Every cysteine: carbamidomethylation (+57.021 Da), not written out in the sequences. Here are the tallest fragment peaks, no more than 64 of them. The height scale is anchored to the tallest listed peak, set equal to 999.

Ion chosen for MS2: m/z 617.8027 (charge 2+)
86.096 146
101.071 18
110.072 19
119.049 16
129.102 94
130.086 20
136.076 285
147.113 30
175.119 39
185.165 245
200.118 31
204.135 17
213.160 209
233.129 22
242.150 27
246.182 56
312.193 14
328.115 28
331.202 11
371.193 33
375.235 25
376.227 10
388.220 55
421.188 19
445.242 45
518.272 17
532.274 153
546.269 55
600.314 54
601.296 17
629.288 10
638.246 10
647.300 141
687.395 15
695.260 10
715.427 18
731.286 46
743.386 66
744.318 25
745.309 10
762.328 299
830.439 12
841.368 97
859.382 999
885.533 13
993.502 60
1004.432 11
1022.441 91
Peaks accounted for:
y1	147.113
y2	204.135
y4	388.220
y5	445.242
y6	532.274
y7	647.300
y8	762.328
y9	859.382
y10	1022.441
b2	213.160
b3	376.227
y1-18	129.102
y1-17	130.086
y4-17	371.193
y7-18	629.288
y8-18	744.318
y9-18	841.368
y9-18^2	421.188
y10-18	1004.432
a2	185.165
int PN[+0.9840]D	328.115
immonium L/I	86.096
immonium Y	136.076
Call: VLYPN[+0.9840]DSGPSGK
ID confidence: 99%
Theoretical neutral mass: 1233.5877 Da | Mass error: +2.5 ppm | Intensity explained: 82% | Residues the ladder does not order: V1-L2, P9-S10

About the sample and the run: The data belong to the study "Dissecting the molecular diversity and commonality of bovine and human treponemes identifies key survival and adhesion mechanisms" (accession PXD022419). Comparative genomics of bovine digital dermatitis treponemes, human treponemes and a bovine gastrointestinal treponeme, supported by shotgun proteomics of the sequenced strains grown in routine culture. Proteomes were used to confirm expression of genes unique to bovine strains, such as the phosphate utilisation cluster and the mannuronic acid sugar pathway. Sample conditions: organism: Treponema phagedenis; material: cell pellet. Proteolysis: trypsin. MS/MS acquired on Q Exactive.